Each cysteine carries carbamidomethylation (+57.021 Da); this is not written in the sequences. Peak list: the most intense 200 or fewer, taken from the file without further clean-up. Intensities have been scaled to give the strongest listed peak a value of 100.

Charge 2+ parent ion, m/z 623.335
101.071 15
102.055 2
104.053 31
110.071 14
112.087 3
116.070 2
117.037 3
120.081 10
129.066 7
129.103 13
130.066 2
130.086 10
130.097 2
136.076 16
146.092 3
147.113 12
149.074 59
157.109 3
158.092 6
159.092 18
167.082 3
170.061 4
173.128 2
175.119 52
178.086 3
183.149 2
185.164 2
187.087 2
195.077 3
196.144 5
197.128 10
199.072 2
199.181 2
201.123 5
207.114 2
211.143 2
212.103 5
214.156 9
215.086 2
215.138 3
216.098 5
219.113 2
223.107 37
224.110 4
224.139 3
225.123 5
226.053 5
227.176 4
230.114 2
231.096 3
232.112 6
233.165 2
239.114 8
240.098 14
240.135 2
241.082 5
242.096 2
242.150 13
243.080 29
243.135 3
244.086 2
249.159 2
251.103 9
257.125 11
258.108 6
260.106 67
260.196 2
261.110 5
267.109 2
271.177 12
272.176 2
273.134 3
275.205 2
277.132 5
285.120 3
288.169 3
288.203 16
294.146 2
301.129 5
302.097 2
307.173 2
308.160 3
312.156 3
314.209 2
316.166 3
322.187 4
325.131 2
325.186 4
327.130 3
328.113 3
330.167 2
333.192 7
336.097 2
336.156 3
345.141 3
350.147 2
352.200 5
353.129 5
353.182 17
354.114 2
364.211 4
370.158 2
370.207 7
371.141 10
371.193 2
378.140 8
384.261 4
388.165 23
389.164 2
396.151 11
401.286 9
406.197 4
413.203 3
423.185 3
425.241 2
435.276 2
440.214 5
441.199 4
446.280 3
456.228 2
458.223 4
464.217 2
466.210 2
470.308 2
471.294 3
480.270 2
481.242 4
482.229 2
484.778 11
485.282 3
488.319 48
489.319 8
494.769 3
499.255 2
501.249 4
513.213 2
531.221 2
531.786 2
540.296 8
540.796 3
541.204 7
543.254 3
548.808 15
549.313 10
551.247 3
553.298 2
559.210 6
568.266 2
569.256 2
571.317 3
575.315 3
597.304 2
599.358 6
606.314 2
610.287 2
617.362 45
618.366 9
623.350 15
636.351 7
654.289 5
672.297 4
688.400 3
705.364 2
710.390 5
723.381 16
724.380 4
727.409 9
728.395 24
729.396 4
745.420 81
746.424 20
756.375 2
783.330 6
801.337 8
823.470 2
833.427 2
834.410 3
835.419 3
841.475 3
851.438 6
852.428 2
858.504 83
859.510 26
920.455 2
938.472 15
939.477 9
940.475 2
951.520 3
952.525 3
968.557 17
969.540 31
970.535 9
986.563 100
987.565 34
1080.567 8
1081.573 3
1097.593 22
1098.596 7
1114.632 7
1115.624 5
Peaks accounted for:
* 101.071 = imm. Q
* 102.055 = imm. E
* 104.053 = imm. M
* 112.087 = imm. R-17
* 157.109 = y1-18
* 158.092 = y1-17
* 173.128 = internal-SL-28
* 175.119 = y1
* 199.181 = internal-LL-28
* 201.123 = internal-SL
* 214.156 = internal-QL-28
* 227.176 = internal-LL
* 230.114 = internal-QE-28
* 232.112 = a2
* 240.098 = internal-QE-18
* 242.096 = b2-18
* 242.150 = internal-QL
* 243.080 = b2-17
* 257.125 = internal-QQ
* 258.108 = internal-QE
* 260.106 = b2
* 261.110 = b2 isotope
* 271.177 = y2-17
* 288.203 = y2
* 312.156 = internal-ESL-18
* 314.209 = internal-SLL
* 327.130 = internal-QES-18
* 330.167 = internal-ESL
* 345.141 = internal-QES
* 353.182 = internal-LQE-18
* 364.211 = y6-18^2+
* 370.158 = b3-18
* 370.207 = internal-QQL
* 371.141 = b3-17
* 371.193 = internal-LQE
* 384.261 = y3-17
* 388.165 = b3
* 401.286 = y3
* 458.223 = internal-LQES
* 470.308 = y4-18
* 471.294 = y4-17
* 484.778 = y8-18^2+
* 485.282 = y8-18^2+ isotope
* 488.319 = y4
* 489.319 = y4 isotope
* 499.255 = internal-QLQE
* 501.249 = b4
* 548.808 = y9-18^2+
* 549.313 = y9-18^2+ isotope
* 617.362 = y5
* 618.366 = y5 isotope
* 727.409 = y6-18
* 728.395 = y6-17
* 729.396 = y6-17 isotope
* 745.420 = y6
* 746.424 = y6 isotope
* 841.475 = y7-17
* 858.504 = y7
* 859.510 = y7 isotope
* 968.557 = y8-18
* 969.540 = y8-17
* 970.535 = y8-17 isotope
* 986.563 = y8
* 987.565 = y8 isotope
* 1097.593 = y9-17
* 1098.596 = y9-17 isotope
Interpretation: MQQLQESLLR, probability 99%
Molecular formula: C52H92N16O17S
Calculated mass: 1244.6547 Da
Share of listed intensity explained: 61%
Backbone bonds with an ion: 8 of 9
Observed mass: 1244.655 Da
Residues whose order the peaks leave open: M1-Q2

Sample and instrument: Sample conditions: run type: standard. The technique used to fragment the peptides was HCD. No biological sample was used; the peptides were synthesised.